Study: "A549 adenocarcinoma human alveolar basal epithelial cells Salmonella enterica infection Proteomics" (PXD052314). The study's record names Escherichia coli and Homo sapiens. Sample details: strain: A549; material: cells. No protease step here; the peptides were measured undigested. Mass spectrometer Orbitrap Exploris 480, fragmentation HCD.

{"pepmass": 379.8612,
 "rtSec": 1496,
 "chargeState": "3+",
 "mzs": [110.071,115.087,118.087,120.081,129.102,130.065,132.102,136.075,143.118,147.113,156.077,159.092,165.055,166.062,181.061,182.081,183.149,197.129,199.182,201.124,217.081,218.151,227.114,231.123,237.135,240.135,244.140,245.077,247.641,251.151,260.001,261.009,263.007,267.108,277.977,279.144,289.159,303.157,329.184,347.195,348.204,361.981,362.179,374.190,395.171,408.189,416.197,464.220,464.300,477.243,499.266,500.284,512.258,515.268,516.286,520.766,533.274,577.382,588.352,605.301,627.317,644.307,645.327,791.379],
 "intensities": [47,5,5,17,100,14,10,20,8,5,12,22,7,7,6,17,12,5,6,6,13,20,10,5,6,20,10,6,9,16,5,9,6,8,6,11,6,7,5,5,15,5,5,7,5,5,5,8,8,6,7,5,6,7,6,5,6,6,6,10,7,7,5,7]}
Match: PIHEQWEKA [0.99]
PTMs: none
Elemental formula: C52H76N14O15
Calculated mass: 1136.5615 Da
Matched intensity: 32%
Cleavages seen: 7 of 8
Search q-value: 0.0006
Source protein: Proteasome inhibitor PI31 subunit (PSMF1, Q92530)
Protein's organism: Homo sapiens
Measured neutral mass: 1136.562 Da
Assigned peaks:
imm H	110.071
imm W	159.092
a2	183.149
y2-NH3	201.124
y2	218.151
b5^2	303.157
y3-H2O	329.184
y3	347.195
b3	348.204
parent-NH3^3	374.190
internal-HEQ	395.171
y7^2	464.220
b4	477.243
y8-NH3^2	512.258
y4-H2O	515.268
y8^2	520.766
y4	533.274
b5	605.301
y5-NH3	644.307
b6	791.379